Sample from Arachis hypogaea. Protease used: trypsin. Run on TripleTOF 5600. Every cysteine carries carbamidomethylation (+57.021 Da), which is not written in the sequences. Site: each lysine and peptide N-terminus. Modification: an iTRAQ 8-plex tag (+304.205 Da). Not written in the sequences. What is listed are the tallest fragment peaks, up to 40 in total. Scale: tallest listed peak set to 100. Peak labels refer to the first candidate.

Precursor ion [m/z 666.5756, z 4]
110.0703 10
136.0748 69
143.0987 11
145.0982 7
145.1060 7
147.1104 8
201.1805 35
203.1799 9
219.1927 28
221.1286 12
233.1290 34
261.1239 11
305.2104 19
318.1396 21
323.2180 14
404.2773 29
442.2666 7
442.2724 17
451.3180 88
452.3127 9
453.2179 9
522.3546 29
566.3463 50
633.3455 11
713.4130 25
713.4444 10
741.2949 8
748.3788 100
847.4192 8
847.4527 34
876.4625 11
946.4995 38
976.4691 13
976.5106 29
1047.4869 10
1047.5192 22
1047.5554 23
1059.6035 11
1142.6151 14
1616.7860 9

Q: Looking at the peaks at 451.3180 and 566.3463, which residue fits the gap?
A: Taking the difference yields 115.0283, in agreement with aspartate (D), residue mass 115.0269.

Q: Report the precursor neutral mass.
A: 2662.273 Da, found by subtracting 1.00728 from the m/z and multiplying the difference by 4.

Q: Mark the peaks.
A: 451.3180 = y1 +K; 566.3463 = y2 +D; 713.4130 = y3 +F; 876.4625 = y4 +Y; 1616.7860 = y10; 404.2773 = b1 +V; 633.3455 = b3 +ND; 748.3788 = b4 +D; 847.4527 = b5 +V; 1047.5192 = b7 +EA; 233.1290 = internal-PY-CO; 261.1239 = internal-PY; 741.2949 = internal-PYGYME; 136.0748 = imm Y; 305.2104 = tag ion

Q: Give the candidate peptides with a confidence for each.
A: VNDDVEAPYGYMEYFDK
Assignment confidence: almost certain, 99%

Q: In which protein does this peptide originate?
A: Bet v I/Major latex protein domain-containing protein (Ahy_A08g040444, A0A445BZL2), residues 207 to 223 (not unique: other genes encoding it, 4).

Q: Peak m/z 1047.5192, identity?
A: You are looking at b7 at m/z 1047.5192, which corresponds to the first 7 residues (VNDDVEA), charge 1+.

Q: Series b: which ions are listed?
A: b1, b3, b4, b5 and b7.